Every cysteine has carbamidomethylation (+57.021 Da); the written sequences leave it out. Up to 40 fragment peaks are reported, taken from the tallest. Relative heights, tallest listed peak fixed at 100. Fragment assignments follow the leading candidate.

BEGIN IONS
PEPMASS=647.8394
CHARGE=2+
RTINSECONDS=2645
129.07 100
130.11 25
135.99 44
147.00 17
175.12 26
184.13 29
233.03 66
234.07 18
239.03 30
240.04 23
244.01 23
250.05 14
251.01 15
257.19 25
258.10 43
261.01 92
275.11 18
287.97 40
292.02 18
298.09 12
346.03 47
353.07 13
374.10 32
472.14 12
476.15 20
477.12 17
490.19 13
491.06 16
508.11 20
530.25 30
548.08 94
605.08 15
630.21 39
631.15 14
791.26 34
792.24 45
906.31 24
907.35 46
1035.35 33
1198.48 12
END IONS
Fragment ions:
  135.99 immonium Y
  175.12 y1+
  233.03 a2+
  244.01 b2-NH3+
  258.10 y2-H2O+
  261.01 b2+
  346.03 b6++
  353.07 y6++
  476.15 y4+
  605.08 y5+
  791.26 y7+
  906.31 y8+ or b8+
Candidate peptides:
- PYKN[Deamidated]SVESITR: 0.90
Chemical formula: C56H91N15O20
Error: +6.0 ppm
Intensity explained: 36%
Source protein: Conserved structural protein (ORF84, F1D1A6)
Protein positions: 2-12
Order not fixed by the main ion series: P1-Y2, K3-N4, S8-T10

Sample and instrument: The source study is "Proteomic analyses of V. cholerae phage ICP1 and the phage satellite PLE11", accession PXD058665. Species listed for the study: Vibrio cholerae O1 biovar El Tor str. N16961 and Vibrio phage ICP1_2006_E. The study asks whether the phage satellite PLE11 builds hybrid tails from its own and ICP1 phage tail proteins. Purified virions from ICP1 infection of PLE-negative Vibrio cholerae (ICP1 virions) and of PLE11-positive V. cholerae (PLE11 virions) were analysed by gel-based proteomics to find their structural protein composition. The sample: strain: ICP1_2006_Dha_E deltaCRISPR deltacas2-3; material: purified ICP1 virions; genotype: PLE-negative host; treatment: infection with ICP1_2006_Dha_E deltaCRISPR deltacas2-3 at MOI 2.5. The protease here was trypsin. Acquisition details: instrument Orbitrap Fusion Lumos, fragmentation HCD. Low-resolution MS/MS; allow 0.5 m/z on fragment masses.